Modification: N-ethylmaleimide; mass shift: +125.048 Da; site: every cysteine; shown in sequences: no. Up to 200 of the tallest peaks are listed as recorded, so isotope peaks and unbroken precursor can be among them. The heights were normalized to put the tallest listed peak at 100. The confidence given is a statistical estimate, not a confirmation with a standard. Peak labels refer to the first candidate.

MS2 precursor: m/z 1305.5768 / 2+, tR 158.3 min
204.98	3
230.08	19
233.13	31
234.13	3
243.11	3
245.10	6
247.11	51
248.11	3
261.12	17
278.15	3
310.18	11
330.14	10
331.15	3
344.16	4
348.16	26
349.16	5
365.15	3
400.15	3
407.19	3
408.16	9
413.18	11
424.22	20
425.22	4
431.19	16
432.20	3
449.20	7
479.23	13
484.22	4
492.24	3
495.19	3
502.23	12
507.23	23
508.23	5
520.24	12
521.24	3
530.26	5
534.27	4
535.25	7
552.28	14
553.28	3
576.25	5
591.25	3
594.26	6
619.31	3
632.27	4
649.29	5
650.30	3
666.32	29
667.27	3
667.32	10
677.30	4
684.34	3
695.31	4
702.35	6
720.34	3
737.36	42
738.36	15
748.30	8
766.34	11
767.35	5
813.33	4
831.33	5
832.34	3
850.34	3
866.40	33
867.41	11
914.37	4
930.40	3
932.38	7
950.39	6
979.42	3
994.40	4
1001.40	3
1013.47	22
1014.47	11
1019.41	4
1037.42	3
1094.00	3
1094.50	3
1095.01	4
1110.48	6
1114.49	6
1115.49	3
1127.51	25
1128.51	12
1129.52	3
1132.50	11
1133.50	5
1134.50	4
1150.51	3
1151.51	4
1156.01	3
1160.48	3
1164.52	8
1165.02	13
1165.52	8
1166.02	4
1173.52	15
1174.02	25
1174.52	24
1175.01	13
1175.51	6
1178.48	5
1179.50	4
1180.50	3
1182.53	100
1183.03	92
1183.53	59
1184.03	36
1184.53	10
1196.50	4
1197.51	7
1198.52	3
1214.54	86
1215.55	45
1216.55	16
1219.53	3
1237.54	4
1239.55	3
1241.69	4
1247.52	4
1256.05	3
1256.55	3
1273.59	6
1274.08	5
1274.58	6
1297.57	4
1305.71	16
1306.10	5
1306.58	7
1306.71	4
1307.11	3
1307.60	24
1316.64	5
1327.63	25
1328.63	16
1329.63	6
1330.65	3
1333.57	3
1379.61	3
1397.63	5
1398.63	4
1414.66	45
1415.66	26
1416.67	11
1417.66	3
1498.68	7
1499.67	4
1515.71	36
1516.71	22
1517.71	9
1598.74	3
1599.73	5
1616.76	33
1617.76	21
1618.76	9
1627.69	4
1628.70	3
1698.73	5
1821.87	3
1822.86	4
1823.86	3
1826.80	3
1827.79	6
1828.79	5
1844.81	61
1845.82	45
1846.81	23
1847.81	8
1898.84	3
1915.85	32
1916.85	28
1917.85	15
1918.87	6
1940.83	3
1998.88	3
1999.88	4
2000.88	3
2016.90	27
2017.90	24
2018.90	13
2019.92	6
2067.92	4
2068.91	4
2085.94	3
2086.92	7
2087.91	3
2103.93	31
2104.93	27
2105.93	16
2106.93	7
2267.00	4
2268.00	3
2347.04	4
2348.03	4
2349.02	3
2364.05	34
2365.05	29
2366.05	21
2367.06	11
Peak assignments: 233.13 int(PY-CO), 234.13 int(PY-CO) 13C, 243.11 int(NQ), 245.10 int(M[+15.9949]P), 247.11 b2, 248.11 b2 13C, 261.12 int(PY), 310.18 y2, 330.14 int(PYS-H2O), 331.15 int(PYS-H2O) 13C, 344.16 b3, 348.16 int(PYS), 349.16 int(PYS) 13C, 407.19 y3-NH3, 408.16 int(M[+15.9949]PY), 424.22 y3, 425.22 y3 13C, 449.20 int(PYST), 479.23 a4, 495.19 int(M[+15.9949]PYS), 507.23 b4, 508.23 b4 13C, 520.24 int(PYSTA), 521.24 int(PYSTA) 13C, 530.26 b5-CH4SO, 534.27 y4-H2O, 535.25 y4-NH3, 552.28 y4, 553.28 y4 13C, 576.25 b5-H2O, 594.26 b5, 649.29 y5-NH3, 650.30 y5-NH3 13C, 666.32 y5, 667.32 y5 13C, 677.30 b6-H2O, 695.31 b6, 702.35 b7-CH4SO, 737.36 y6, 738.36 y6 13C, 748.30 int(PYSTAC), 766.34 b7, 767.35 b7 13C, 866.40 y7, 867.41 y7 13C, 994.40 b8, 1013.47 y8, 1014.47 y8 13C, 1110.48 y9-NH3, 1127.51 y9, 1128.51 y9 13C, 1129.52 y9 13C2, 1132.50 b10-CH4SO, 1133.50 b10-CH4SO 13C, 1134.50 b10-CH4SO 13C2, 1173.52 y20-H2O²⁺, 1174.02 y20-NH3²⁺, 1174.52 y20-NH3²⁺ 13C, 1175.01 y20-NH3²⁺ 13C2, 1175.51 y20-NH3²⁺ 13C3, 1178.48 b10-H2O, 1179.50 b10-H2O 13C, 1180.50 b10-H2O 13C2, 1182.53 y20²⁺, 1183.03 y20²⁺ 13C, 1183.53 y20²⁺ 13C2, 1184.03 y20²⁺ 13C3, 1196.50 b10, 1197.51 y10-NH3, 1198.52 y10-NH3 13C, 1214.54 y10, 1215.55 y10 13C, 1216.55 y10 13C2, 1219.53 b11-CH4SO, 1256.05 y21²⁺, 1256.55 y21²⁺ 13C, 1327.63 y11, 1328.63 y11 13C, 1329.63 y11 13C2, 1397.63 y12-NH3, 1398.63 y12-NH3 13C, 1414.66 y12, 1415.66 y12 13C, 1416.67 y12 13C2, 1417.66 y12 13C3, 1498.68 y13-NH3, 1499.67 y13-NH3 13C, 1515.71 y13, 1516.71 y13 13C, 1517.71 y13 13C2, 1598.74 y14-H2O, 1599.73 y14-NH3, 1616.76 y14, 1617.76 y14 13C, 1618.76 y14 13C2, 1826.80 y15-H2O, 1827.79 y15-NH3, 1828.79 y15-NH3 13C, 1844.81 y15, 1845.82 y15 13C, 1846.81 y15 13C2, 1847.81 y15 13C3, 1898.84 y16-NH3, 1915.85 y16, 1916.85 y16 13C, 1917.85 y16 13C2, 1918.87 y16 13C3, 1998.88 y17-H2O, 1999.88 y17-H2O 13C, 2000.88 y17-H2O 13C2, 2016.90 y17, 2017.90 y17 13C, 2018.90 y17 13C2, 2019.92 y17 13C3, 2086.92 y18-NH3, 2087.91 y18-NH3 13C, 2103.93 y18, 2104.93 y18 13C, 2105.93 y18 13C2, 2106.93 y18 13C3, 2267.00 y19, 2268.00 y19 13C, 2347.04 y20-NH3, 2348.03 y20-NH3 13C, 2349.02 y20-NH3 13C2, 2364.05 y20, 2365.05 y20 13C, 2366.05 y20 13C2, 2367.06 y20 13C3
Top hit: VM[+15.9949]PYSTACTTSLSNFEANQNYK - near certain, 99%
Chemical formula: C112H168N28O40S2 | Monoisotopic mass: 2609.1414 Da | Mass error: -0.9 ppm | Explained intensity: 85% | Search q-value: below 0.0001 | Protein: Isoleucine--tRNA ligase, cytoplasmic (IleRS, Q8MSW0) | Protein positions: 186-207 | Neutral mass: 2609.139 Da | Order not shown by the fragments: Y21-K22

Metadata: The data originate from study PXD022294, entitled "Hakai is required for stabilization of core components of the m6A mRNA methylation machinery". organism=Drosophila melanogaster. Experimental condition: strain: S2R+; material: cells; genotype: control knockdown (lacZ dsRNA). The digestion used trypsin. Instrument: Q Exactive Plus, HCD.